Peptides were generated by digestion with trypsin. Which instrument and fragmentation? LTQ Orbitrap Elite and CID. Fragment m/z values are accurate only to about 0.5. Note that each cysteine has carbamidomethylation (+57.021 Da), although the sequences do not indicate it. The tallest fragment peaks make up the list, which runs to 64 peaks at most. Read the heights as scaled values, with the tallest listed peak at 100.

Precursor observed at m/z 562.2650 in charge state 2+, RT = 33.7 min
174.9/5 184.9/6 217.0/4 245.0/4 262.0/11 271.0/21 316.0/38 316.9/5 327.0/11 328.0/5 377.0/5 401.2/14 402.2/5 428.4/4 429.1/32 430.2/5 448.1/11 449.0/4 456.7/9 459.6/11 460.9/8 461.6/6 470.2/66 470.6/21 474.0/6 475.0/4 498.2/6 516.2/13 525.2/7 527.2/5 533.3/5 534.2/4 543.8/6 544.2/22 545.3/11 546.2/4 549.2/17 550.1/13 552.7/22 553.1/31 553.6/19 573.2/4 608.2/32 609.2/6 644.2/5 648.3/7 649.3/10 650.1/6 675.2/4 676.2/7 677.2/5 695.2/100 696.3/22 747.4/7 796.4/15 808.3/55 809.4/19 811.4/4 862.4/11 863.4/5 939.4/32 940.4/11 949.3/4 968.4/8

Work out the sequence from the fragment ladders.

The precursor's neutral mass is 1122.515 Da, given m/z 562.2650 and charge 2+.

From the C-terminus, the y series, with water plus one proton (19.018) as its origin:
y1 174.9: +155.9 = R
y2 262.0: +87.1 = S
y3 377.0: +115.0 = D
y4 448.1: +71.1 = A
y5 608.2: +160.1 = C(+57.02)
y6 695.2: +87.0 = S
y7 808.3: +113.1 = L/I
y8 939.4: +131.1 = M
The gap from the last y ion to the whole peptide (MH+) is 184.1, which corresponds to possibly A + L/I, or P + S

Take a proton (1.007) as the start and read the b series from the N-terminus:
b2 184.9: +183.9 = possibly A + L/I, or P + S
b3 316.0: +131.1 = M
b4 429.1: +113.1 = L/I
b5 516.2: +87.1 = S
b6 676.2: +160.0 = C(+57.02)
b7 747.4: +71.2 = A
b8 862.4: +115.0 = D
b9 949.3: +86.9 = S
MH+ - H2O - last b ion: 156.2 = R

Reading, N- to C-terminus: [183.9 Da]MLSCADSR (unresolved stretches are given as masses). L stands for leucine or isoleucine, which have the same mass.

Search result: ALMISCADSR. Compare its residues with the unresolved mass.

183.9: AL, 184.121 by calculation
Total: 1122.516 Da calculated, 1122.515 Da from the precursor.

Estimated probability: 0.99
Explained peaks:
| m/z | ion |
|---|---|
| 174.9 | y1 |
| 184.9 | b2 |
| 245.0 | y2-NH3 |
| 262.0 | y2 |
| 316.0 | b3 |
| 377.0 | y3 |
| 401.2 | a4 |
| 429.1 | b4 |
| 448.1 | y4 |
| 449.0 | y4 isotope |
| 470.2 | y8 2+ |
| 498.2 | b5-H2O |
| 516.2 | b5 |
| 553.1 | prec-H2O 2+ |
| 608.2 | y5 |
| 609.2 | y5 isotope |
| 648.3 | a6 |
| 676.2 | b6 |
| 695.2 | y6 |
| 696.3 | y6 isotope |
| 747.4 | b7 |
| 808.3 | y7 |
| 809.4 | y7 isotope |
| 862.4 | b8 |
| 863.4 | b8 isotope |
| 939.4 | y8 |
| 940.4 | y8 isotope |
| 949.3 | b9 |